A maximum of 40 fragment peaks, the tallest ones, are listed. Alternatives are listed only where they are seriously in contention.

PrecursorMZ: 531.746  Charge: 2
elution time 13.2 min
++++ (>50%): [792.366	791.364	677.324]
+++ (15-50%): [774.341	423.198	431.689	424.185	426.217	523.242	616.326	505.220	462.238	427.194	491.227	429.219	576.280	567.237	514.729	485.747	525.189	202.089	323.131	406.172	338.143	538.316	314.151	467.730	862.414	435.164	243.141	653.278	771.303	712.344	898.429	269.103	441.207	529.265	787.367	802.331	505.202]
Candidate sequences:
1. EAANTNKWE (high)
Modified residues: none; Molecular formula: C45H67N13O17; Monoisotopic mass: 1061.4778 Da; Share of listed intensity explained: 30%; Bond coverage: 5 of 8; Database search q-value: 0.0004; Precursor neutral mass: 1061.477 Da; Residues the ladder does not order: E1-A2, K7-E9
Peaks accounted for:
  462.238 y3 +KWE
  576.280 y4 +N
  677.324 y5 +T
  791.364 y6 +N
  862.414 y7 +A
  774.341 y6-NH3
  423.198 y7-NH3(2+)
  523.242 precursor-NH3(2+)

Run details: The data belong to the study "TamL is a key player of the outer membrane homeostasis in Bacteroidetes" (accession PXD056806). Biological source: Flavobacterium johnsoniae. Recorded for this sample: medium: CYE medium. Digestion protease: trypsin. Instrument = timsTOF Pro.